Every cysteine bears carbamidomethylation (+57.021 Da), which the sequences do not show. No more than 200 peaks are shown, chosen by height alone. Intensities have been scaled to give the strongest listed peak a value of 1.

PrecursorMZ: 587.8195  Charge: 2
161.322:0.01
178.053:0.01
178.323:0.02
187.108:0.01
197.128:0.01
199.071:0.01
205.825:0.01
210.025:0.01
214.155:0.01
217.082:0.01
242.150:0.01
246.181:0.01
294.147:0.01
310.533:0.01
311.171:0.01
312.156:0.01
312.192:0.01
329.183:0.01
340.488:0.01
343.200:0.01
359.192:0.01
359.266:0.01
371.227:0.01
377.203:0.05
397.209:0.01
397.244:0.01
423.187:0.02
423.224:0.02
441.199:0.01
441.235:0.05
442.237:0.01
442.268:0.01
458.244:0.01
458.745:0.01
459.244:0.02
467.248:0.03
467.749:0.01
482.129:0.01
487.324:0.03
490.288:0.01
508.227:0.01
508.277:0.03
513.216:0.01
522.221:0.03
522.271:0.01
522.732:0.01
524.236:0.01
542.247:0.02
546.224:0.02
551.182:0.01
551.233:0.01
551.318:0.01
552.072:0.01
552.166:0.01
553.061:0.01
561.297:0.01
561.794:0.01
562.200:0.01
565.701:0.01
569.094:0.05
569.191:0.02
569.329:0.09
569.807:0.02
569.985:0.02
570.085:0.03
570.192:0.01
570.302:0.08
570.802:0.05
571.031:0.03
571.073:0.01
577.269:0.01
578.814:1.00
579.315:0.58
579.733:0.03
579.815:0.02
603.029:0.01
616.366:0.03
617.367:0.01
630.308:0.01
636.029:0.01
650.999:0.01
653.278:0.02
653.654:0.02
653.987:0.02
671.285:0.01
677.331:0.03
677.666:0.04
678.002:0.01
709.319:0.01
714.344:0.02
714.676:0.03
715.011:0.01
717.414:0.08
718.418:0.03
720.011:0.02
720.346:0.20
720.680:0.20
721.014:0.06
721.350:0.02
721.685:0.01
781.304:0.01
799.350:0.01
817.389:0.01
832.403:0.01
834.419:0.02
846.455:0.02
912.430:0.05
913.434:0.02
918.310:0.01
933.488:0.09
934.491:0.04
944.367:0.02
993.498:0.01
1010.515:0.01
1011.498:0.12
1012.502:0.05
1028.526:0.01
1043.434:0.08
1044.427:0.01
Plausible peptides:
  QLSETEQLVK 99%
Calculated monoisotopic mass: 1173.6241 Da
Precursor mass error: +0.3 ppm
Taxon: Staphylococcus aureus
Fragment annotation: 578.814 prec-H2O++, 579.315 prec-H2O++ M+1, 1011.498 b9-NH3+, 933.488 y8+, 717.414 y6+, 1012.502 b9-NH3+ M+1, 912.430 b8-NH3+, 934.491 y8+ M+1, 616.366 y5+, 467.248 y8++, 487.324 y4+, 718.418 y6+ M+1, 913.434 b8-NH3+ M+1, 579.815 prec-H2O++ M+2, 846.455 y7+, 542.247 b5-NH3+, 799.350 b7-NH3+, 359.266 y3+, 458.244 y8-H2O++, 467.749 y8++ M+1, 617.367 y5+ M+1, 246.181 y2+, 214.155 a2+, 312.156 b3-NH3+, 1028.526 b9+, 441.199 b4-NH3+, 242.150 b2+, 458.745 y8-H2O++ M+1, 217.082 int. SE, 1010.515 b9-H2O+, 199.071 int. SE-H2O, 311.171 b3-H2O+, 329.183 b3+, 671.285 b6-NH3+

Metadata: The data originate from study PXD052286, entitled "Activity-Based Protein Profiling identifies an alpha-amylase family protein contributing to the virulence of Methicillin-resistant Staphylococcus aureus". Sample origin: Staphylococcus aureus. Recorded for this sample: strain: USA300 JE2; material: cells; medium: tryptic soy agar with 100 mM MgCl2; time: 24 h growth; extract: streptavidin enrichment of probe-labelled proteins. Protease for the digest: trypsin. Mass spectrometer LTQ Orbitrap, fragmentation CID.